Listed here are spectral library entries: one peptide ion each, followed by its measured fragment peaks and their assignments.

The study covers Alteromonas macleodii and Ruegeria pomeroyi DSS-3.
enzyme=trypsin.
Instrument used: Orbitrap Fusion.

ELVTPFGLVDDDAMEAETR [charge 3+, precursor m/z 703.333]
175.119: 0.233 (y1)
197.128: 0.101
201.123: 0.193 (int. VT)
215.103: 0.113 (int. VD)
215.139: 0.430 (a2)
217.133: 0.266 (int. PF-28)
231.061: 0.184 (int. DD)
243.133: 0.385 (b2)
245.128: 0.162 (int. PF)
259.139: 0.114 (y2-17)
261.090: 0.114 (int. ME)
276.166: 0.745 (y2)
302.150: 0.409 (int. PFG)
324.191: 0.151 (b3-18)
342.202: 0.140 (b3)
346.087: 0.207 (int. DDD)
387.239: 0.229
405.209: 0.242 (y3)
415.233: 0.272 (int. PFGL)
425.239: 0.289 (b4-18)
443.251: 0.137 (b4)
445.157: 0.113 (int. VDDD)
476.246: 0.851 (y4)
514.302: 0.132 (int. PFGLV)
544.276: 0.104
587.278: 0.135 (y5-18)
605.288: 1.000 (y5)
629.328: 0.111 (int. PFGLVD)
726.381: 0.135 (b7-18)
736.328: 0.802 (y6)
744.388: 0.224 (b7)
807.365: 0.484 (y7)
839.466: 0.118 (b8-18)
857.476: 0.189 (b8)
859.374: 0.159
922.392: 0.308 (y8)
1037.418: 0.303 (y9)
1152.445: 0.800 (y10)
1251.514: 0.244 (y11)
1421.621: 0.096 (y13)
Estimated probability: 99%

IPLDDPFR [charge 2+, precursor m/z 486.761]
157.097: 0.020
158.092: 0.044 (y1-17)
169.133: 0.020
175.119: 0.191 (y1)
183.116: 0.018
183.149: 0.433 (a2)
188.102: 0.018
197.128: 0.018
199.180: 0.027
201.123: 0.037 (int. LD-28)
211.144: 0.198 (b2)
216.097: 0.025
217.133: 0.024 (int. PF-28)
229.118: 0.021 (int. LD)
232.140: 0.022
245.128: 0.020 (int. PF)
255.145: 0.033
270.181: 0.019
303.176: 0.016
305.159: 0.018 (y2-17)
326.170: 0.078 (int. PLD)
345.224: 0.081
401.230: 0.025 (y3-18)
402.212: 0.072 (y3-17)
419.239: 1.000 (y3)
430.219: 0.426 (y7^2+)
441.198: 0.165 (int. PLDD)
460.250: 0.078
476.262: 0.089
534.266: 0.175 (y4)
556.319: 0.028
559.319: 0.051
591.287: 0.085
604.265: 0.019
649.292: 0.424 (y5)
704.371: 0.074
713.464: 0.017
762.376: 0.404 (y6)
817.454: 0.028
859.430: 0.249 (y7)
Estimated probability: 99%

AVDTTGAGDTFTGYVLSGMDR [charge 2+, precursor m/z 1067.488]
171.113: 0.332 (b2)
175.119: 1.000 (y1)
244.092: 0.327 (int. AGD)
271.139: 0.317
286.139: 0.401 (b3)
301.115: 0.353 (int. GAGD)
328.150: 0.311
341.109: 0.400
440.176: 0.410
441.232: 0.283
457.202: 0.266
478.207: 0.330 (y4)
539.248: 0.338
565.237: 0.593 (y5)
678.323: 0.638 (y6)
753.326: 0.466
777.385: 0.410 (y7)
882.377: 0.317
883.377: 0.403
981.449: 0.311
982.443: 0.453 (y19^2+)
997.473: 0.514 (y9)
1080.517: 0.270 (y10-18)
1082.520: 0.266
1098.526: 0.653 (y10)
1245.591: 0.350 (y11)
1298.595: 0.296
1321.636: 0.349
1346.637: 0.633 (y12)
1445.729: 0.271
1446.728: 0.506
1461.656: 0.285 (y13)
1518.685: 0.944 (y14)
1528.686: 0.352
1589.719: 0.312 (y15)
1646.758: 0.663 (y16)
1657.725: 0.308
1747.795: 0.333 (y17)
1826.833: 0.315 (b19-18)
1827.841: 0.505 (b19-18 isotope)
Estimated probability: 99%

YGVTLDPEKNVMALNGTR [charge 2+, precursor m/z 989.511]
152.057: 0.063
159.091: 0.142
175.119: 0.127 (y1)
215.139: 0.064 (int. TL)
221.092: 0.178 (b2)
227.102: 0.071 (int. PE)
230.129: 0.087
240.134: 0.069
258.122: 0.069
320.160: 0.122 (b3)
330.166: 0.124 (int. TLD)
355.196: 0.068 (int. PEK)
403.198: 0.128 (b4-18)
421.208: 0.106 (b4)
447.230: 0.076 (y4)
529.309: 1.000
542.306: 0.112 (y5-18)
631.358: 0.094
644.339: 0.074
649.319: 0.109 (b6)
665.350: 0.206 (y12^2+)
762.393: 0.149 (y7)
829.929: 0.087 (y15^2+)
830.430: 0.109 (y15^2+ isotope)
861.453: 0.079 (y8)
973.492: 0.250
975.503: 0.282 (y9)
980.999: 0.083 (prec-17^2+)
1086.578: 0.166 (y10-17)
1103.595: 0.124 (y10)
1215.629: 0.093
1216.622: 0.110 (b11)
1312.662: 0.071 (y12-17)
1316.664: 0.115
1329.693: 0.964 (y12)
1403.701: 0.153
1444.722: 0.220 (y13)
1504.750: 0.120
1505.755: 0.123
1558.808: 0.078
Estimated probability: 99%